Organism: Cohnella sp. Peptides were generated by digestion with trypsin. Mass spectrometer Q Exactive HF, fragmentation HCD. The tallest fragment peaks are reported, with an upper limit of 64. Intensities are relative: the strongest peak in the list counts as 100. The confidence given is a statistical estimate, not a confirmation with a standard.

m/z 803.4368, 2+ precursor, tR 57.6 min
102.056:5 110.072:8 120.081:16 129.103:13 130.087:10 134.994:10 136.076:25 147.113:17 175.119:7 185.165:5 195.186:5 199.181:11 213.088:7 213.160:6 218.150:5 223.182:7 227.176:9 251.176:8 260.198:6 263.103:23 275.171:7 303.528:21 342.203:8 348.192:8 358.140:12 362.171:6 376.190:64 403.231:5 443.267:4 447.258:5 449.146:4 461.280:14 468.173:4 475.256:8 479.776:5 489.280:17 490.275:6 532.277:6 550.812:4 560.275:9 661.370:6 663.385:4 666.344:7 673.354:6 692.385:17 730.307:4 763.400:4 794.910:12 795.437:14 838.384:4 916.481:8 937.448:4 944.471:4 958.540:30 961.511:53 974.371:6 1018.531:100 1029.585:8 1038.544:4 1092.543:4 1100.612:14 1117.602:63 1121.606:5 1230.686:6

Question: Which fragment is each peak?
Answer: 175.119 = y1 +R; 961.511 = y9; 1018.531 = y10 +G; 1117.602 = y11 +V; 1230.686 = y12 +I; 263.103 = b2 +FD; 376.190 = b3 +L; 663.385 = y13-18^2+; 348.192 = a3; 185.165 = int. IV-28; 199.181 = int. LI-28; 213.160 = int. IV; 227.176 = int. LI; 342.203 = int. DLI; 120.081 = immonium F

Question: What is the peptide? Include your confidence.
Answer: FDLIVGPTAPTTAFR [99%]

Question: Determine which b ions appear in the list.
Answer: b2 and b3.